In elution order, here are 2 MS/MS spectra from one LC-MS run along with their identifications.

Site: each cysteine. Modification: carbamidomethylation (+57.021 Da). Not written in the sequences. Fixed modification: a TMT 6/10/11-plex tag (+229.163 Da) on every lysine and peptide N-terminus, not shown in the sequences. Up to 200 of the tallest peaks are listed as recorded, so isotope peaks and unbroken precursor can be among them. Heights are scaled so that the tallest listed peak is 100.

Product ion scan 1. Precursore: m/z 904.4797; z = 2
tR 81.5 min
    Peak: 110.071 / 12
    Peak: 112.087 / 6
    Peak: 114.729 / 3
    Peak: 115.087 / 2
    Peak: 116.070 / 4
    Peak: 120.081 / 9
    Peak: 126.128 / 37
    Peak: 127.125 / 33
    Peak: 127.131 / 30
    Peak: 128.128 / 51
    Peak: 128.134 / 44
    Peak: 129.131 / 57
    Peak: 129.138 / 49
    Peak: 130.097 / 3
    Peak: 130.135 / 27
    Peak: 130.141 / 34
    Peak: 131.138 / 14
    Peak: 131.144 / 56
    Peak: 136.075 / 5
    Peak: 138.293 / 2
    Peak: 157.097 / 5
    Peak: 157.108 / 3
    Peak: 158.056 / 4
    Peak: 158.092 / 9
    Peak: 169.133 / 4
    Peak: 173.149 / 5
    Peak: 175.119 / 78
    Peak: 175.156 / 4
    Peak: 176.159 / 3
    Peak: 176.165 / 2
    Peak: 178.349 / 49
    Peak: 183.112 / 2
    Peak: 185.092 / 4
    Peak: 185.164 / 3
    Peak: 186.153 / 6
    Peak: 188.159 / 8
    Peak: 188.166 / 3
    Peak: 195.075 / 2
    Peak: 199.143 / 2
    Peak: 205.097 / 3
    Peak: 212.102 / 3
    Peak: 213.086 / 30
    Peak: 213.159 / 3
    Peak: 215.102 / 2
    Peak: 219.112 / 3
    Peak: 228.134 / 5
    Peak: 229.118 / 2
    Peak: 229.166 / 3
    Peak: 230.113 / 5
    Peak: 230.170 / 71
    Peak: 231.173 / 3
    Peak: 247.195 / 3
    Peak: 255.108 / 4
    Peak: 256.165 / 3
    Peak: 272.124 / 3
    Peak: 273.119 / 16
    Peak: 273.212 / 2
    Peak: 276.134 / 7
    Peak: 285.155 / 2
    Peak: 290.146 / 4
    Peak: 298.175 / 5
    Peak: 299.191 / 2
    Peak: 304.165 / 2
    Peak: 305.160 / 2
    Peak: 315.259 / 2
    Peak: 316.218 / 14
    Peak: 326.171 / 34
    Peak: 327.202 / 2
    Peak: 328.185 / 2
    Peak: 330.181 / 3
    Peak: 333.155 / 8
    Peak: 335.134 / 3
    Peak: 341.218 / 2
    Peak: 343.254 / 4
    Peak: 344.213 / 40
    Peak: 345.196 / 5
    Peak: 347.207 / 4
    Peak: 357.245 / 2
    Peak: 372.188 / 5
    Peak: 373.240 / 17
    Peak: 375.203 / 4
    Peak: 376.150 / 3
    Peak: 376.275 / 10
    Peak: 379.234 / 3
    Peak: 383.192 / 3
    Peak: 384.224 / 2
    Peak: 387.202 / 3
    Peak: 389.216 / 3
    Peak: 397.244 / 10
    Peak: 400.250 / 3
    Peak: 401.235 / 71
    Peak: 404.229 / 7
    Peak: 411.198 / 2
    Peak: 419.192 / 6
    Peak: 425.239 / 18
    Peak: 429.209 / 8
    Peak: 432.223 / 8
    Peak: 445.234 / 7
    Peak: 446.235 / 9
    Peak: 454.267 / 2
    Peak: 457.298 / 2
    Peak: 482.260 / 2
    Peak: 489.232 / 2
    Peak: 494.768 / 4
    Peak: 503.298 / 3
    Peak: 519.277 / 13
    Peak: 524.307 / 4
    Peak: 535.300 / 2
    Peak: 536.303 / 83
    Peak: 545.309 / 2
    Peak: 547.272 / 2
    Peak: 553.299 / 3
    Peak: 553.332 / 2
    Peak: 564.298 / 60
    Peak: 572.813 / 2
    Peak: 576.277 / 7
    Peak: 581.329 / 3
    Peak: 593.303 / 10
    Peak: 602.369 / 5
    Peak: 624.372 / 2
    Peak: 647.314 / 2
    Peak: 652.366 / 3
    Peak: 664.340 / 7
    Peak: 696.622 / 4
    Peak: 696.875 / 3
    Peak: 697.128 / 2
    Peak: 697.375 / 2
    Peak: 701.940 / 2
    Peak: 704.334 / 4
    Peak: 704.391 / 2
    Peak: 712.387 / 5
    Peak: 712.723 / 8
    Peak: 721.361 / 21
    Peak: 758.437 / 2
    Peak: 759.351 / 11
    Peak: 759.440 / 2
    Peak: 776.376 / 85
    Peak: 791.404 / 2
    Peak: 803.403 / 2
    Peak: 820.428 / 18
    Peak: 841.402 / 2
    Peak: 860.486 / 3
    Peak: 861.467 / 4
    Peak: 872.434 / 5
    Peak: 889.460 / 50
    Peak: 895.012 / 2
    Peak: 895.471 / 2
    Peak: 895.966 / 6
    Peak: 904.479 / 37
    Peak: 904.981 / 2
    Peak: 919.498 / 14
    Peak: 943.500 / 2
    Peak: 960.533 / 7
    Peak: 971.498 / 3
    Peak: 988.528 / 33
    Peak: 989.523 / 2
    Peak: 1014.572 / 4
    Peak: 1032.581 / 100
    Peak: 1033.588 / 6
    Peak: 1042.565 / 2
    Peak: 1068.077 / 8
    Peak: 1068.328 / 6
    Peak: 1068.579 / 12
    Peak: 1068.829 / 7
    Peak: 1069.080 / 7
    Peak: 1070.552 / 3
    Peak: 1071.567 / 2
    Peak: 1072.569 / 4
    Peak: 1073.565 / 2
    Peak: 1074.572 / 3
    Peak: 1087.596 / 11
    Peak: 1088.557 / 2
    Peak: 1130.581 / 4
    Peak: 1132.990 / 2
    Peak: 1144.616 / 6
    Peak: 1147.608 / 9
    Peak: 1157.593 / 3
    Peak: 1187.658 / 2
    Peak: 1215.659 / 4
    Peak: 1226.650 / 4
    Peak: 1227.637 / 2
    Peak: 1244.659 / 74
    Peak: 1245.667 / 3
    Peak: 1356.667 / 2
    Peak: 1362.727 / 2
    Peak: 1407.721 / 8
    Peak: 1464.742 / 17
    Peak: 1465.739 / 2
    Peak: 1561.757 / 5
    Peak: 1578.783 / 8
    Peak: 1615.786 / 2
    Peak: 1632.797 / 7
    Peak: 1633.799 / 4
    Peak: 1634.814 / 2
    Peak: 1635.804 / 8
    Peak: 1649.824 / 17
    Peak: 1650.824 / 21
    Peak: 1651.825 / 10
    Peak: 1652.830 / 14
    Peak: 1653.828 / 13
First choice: NGYPDLVVGAFGVDR
Chance of being right: 99%
Other candidates: none in contention
Modified residues: only the fixed ones
Protein match: Integrin alpha-V (Itgav, P43406)
Residues: 447-461
Taxon: Mus musculus
Precursor neutral mass: 1806.945 Da
Order not shown by the fragments: none
Ion assignments: y1 +R = 175.119, y2 +D = 290.146, y3 +V = 389.216, y4 +G = 446.235, y5 +F = 593.303, y6 +A = 664.340, y7 +G = 721.361, y8 +V = 820.428, y9 +V = 919.498, y10 +L = 1032.581, y11 +D = 1147.608, y12 +P = 1244.659, y13 +Y = 1407.721, y14 +G = 1464.742, b1 +N = 344.213, b2 +G = 401.235, b3 +Y = 564.298, b5 +PD = 776.376, b6 +L = 889.460, b7 +V = 988.528, b8 +V = 1087.596, b9 +G = 1144.616, b10 +A = 1215.659, b11 +F = 1362.727, y1-18 = 157.108, y1-17 = 158.092, y2-17 = 273.119, y3-17 = 372.188, y4-17 = 429.209, y5-17 = 576.277, y6-17 = 647.314, y7-17 = 704.334, y8-17 = 803.403, y10-18 = 1014.572, y11-17 = 1130.581, y12-18 = 1226.650, y12-17 = 1227.637, b3-17 = 547.272, b5-17 = 759.351, b6-17 = 872.434, b7-17 = 971.498, a1 = 316.218, a2 = 373.240, a3 = 536.303, a6 = 861.467, a7 = 960.533, a10 = 1187.658, prec-18(2+) = 895.471, prec-17(2+) = 895.966, prec(2+) = 904.479, internal VG = 157.097, internal PD-28 = 185.092, internal LV-28 = 185.164, internal VV = 199.143, internal FG = 205.097, internal PD = 213.086, internal LV = 213.159, internal VD = 215.102, internal AF = 219.112, internal VGA = 228.134, internal DL = 229.118, internal VVG = 256.165, internal GVD = 272.124, internal GAF = 276.134, internal FGV = 304.165, internal PDL = 326.171, internal VVGA = 327.202, internal DLV = 328.185, internal GAFG = 333.155, internal VGAF = 375.203, internal YPD = 376.150, internal FGVD = 419.192, internal PDLV = 425.239, internal YPDL = 489.232, internal PDLVV = 524.307, internal PDLVVG = 581.329, immonium R-17 = 112.087, immonium F = 120.081, immonium Y = 136.075, tag ion = 230.170, reporter ion = 126.128, reporter ion = 127.125, reporter ion = 127.131, reporter ion = 128.128, reporter ion = 128.134, reporter ion = 129.131, reporter ion = 129.138, reporter ion = 130.135, reporter ion = 130.141, reporter ion = 131.138, reporter ion = 131.144, tag ion iso1 = 231.173, prec(2+) iso1 = 904.981, b7 iso1 = 989.523, y10 iso1 = 1033.588, y12 iso1 = 1245.667, y14 iso1 = 1465.739

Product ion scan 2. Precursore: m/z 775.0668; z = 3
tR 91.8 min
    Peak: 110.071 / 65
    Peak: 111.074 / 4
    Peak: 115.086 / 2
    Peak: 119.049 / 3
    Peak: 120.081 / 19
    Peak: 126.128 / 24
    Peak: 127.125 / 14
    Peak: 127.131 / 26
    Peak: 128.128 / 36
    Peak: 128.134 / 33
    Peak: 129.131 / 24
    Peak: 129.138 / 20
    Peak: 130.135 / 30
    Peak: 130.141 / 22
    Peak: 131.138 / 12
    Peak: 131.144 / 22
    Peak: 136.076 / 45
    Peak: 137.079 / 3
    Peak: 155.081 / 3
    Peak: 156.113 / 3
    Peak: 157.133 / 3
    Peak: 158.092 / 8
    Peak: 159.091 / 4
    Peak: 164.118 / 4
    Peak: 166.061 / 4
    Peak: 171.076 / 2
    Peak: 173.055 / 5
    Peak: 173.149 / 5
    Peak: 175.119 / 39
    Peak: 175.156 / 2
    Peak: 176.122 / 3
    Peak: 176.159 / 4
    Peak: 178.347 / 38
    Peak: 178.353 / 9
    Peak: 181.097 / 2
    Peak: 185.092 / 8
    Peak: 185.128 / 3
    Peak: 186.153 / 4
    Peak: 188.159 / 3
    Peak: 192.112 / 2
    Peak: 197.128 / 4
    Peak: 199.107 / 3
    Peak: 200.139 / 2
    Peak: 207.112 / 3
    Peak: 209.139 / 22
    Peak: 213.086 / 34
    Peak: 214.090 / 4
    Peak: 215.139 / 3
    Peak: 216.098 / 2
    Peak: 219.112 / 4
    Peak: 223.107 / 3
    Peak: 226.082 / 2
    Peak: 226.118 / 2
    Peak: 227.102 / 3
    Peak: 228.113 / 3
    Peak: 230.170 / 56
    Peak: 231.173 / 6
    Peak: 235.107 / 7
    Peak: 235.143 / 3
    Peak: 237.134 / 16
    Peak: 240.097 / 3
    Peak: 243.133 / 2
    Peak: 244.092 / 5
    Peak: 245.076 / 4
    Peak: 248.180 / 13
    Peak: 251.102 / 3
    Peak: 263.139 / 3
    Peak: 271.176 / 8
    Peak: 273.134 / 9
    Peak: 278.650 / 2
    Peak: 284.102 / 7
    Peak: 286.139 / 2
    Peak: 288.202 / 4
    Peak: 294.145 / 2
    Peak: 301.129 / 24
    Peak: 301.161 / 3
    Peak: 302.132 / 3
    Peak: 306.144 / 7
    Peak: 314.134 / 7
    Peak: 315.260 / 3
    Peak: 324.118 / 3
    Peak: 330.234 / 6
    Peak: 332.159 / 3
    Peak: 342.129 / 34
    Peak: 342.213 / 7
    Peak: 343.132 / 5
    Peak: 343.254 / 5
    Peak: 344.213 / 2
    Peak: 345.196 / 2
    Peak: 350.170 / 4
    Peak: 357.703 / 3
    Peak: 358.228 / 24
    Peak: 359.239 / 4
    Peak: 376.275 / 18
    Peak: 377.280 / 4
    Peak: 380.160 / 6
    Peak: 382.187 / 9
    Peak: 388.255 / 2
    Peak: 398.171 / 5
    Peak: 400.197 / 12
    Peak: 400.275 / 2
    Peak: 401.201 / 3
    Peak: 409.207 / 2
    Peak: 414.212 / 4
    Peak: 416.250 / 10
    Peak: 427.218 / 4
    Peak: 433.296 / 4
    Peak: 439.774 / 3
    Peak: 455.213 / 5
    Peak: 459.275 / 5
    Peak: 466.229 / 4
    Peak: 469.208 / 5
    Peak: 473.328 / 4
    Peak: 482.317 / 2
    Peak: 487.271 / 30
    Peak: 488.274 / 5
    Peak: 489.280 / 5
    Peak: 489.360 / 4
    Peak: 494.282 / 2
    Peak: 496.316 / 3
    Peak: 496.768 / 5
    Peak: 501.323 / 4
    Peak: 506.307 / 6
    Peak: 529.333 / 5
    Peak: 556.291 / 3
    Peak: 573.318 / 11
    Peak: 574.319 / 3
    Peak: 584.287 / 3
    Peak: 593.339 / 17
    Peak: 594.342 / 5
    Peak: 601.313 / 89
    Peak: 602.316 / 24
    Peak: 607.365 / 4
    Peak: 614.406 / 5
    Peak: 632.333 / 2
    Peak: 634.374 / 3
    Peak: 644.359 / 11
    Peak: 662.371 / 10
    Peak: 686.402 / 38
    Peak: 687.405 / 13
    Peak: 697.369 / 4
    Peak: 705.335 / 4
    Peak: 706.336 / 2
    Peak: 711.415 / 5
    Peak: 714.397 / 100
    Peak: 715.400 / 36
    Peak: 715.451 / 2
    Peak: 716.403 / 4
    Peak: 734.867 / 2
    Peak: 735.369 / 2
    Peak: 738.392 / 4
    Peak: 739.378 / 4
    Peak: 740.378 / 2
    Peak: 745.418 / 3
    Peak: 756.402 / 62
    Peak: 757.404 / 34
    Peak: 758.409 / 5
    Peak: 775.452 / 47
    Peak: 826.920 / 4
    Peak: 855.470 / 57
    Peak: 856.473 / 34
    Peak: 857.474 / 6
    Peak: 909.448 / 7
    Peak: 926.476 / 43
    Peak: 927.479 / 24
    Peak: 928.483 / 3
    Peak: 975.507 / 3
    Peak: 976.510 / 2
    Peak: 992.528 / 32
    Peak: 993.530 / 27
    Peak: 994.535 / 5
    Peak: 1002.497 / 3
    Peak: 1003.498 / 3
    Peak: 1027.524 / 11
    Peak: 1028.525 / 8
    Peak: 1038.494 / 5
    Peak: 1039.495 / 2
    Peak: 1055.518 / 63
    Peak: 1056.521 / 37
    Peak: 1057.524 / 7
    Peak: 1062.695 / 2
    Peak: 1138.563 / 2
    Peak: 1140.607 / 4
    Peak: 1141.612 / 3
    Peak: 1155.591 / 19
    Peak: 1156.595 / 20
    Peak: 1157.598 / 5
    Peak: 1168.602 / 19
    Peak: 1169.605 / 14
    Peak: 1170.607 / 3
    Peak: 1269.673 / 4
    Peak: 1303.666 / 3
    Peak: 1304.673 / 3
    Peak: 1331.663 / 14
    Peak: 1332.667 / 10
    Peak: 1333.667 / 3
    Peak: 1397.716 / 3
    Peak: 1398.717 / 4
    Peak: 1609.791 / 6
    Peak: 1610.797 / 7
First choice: QENLPDEIYHVYSFALR
Chance of being right: 99%
Other candidates: none in contention
Modified residues: only the fixed ones
Precursor neutral mass: 2322.179 Da
Order not shown by the fragments: P5-D6
Ion assignments: y1 +R = 175.119, y2 +L = 288.202, y3 +A = 359.239, y4 +F = 506.307, y5 +S = 593.339, y6 +Y = 756.402, y7 +V = 855.470, y8 +H = 992.528, y8(2+) = 496.768, y9 +Y = 1155.591, y11 +EI = 1397.716, y13 +PD = 1609.791, b1 +Q = 358.228, b2 +E = 487.271, b3 +N = 601.313, b4 +L = 714.397, b6 +PD = 926.476, b7 +E = 1055.518, b8 +I = 1168.602, b9 +Y = 1331.663, b10(2+) +H = 734.867, b13(2+) +VYS = 909.448, y1-17 = 158.092, y2-17 = 271.176, y3-17 = 342.213, y6-18 = 738.392, y6-17 = 739.378, y8-17 = 975.507, y9-17 = 1138.563, b3-17 = 584.287, b4-17 = 697.369, b7-17 = 1038.494, a1 = 330.234, a2 = 459.275, a3 = 573.318, a4 = 686.402, a7 = 1027.524, a8 = 1140.607, a9 = 1303.666, internal AL-28 = 157.133, internal PD-28 = 185.092, internal AL = 185.128, internal SF-28 = 207.112, internal HV-28 = 209.139, internal PD = 213.086, internal EI-28 = 215.139, internal EN-28 = 216.098, internal FA = 219.112, internal YS-28 = 223.107, internal EN-18 = 226.082, internal SF = 235.107, internal VY-28 = 235.143, internal HV = 237.134, internal EI = 243.133, internal EN = 244.092, internal DE = 245.076, internal YS = 251.102, internal VY = 263.139, internal YH-28 = 273.134, internal YH = 301.129, internal SFA = 306.144, internal PDE-18 = 324.118, internal VYS-18 = 332.159, internal PDE = 342.129, internal VYS = 350.170, internal YSF-18 = 380.160, internal YSF = 398.171, internal YHV = 400.197, internal IYH = 414.212, internal LPDE = 455.213, internal YSFA = 469.208, immonium H = 110.071, immonium F = 120.081, immonium Y = 136.076, tag ion = 230.170, reporter ion = 126.128, reporter ion = 127.125, reporter ion = 127.131, reporter ion = 128.128, reporter ion = 128.134, reporter ion = 129.131, reporter ion = 129.138, reporter ion = 130.135, reporter ion = 130.141, reporter ion = 131.138, reporter ion = 131.144, immonium H iso1 = 111.074, immonium Y iso1 = 137.079, y1 iso1 = 176.122, internal PD iso1 = 214.090, tag ion iso1 = 231.173, internal YH iso1 = 302.132, internal PDE iso1 = 343.132, internal YHV iso1 = 401.201, b2 iso1 = 488.274, a3 iso1 = 574.319, y5 iso1 = 594.342, b3 iso1 = 602.316, a4 iso1 = 687.405, b4 iso1 = 715.400, b4 iso2 = 716.403, b10(2+) iso1 = 735.369, y6-17 iso1 = 740.378, y6 iso1 = 757.404, y6 iso2 = 758.409, y7 iso1 = 856.473, y7 iso2 = 857.474, b6 iso1 = 927.479, b6 iso2 = 928.483, y8-17 iso1 = 976.510, y8 iso1 = 993.530, y8 iso2 = 994.535, a7 iso1 = 1028.525, b7-17 iso1 = 1039.495, b7 iso1 = 1056.521, b7 iso2 = 1057.524, a8 iso1 = 1141.612, y9 iso1 = 1156.595, y9 iso2 = 1157.598, b8 iso1 = 1169.605, b8 iso2 = 1170.607, a9 iso1 = 1304.673, b9 iso1 = 1332.667, b9 iso2 = 1333.667, y11 iso1 = 1398.717, y13 iso1 = 1610.797

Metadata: The study's record names Homo sapiens and Mus musculus. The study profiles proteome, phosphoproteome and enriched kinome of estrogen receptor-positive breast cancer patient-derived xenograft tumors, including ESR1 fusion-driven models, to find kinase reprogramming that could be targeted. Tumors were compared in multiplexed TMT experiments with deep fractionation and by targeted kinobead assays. Sample details: material: patient-derived xenograft tumor; clinical group: ER-positive breast cancer; fraction: 04. The proteins were cleaved with trypsin. MS/MS on LTQ Orbitrap, fragmentation by HCD.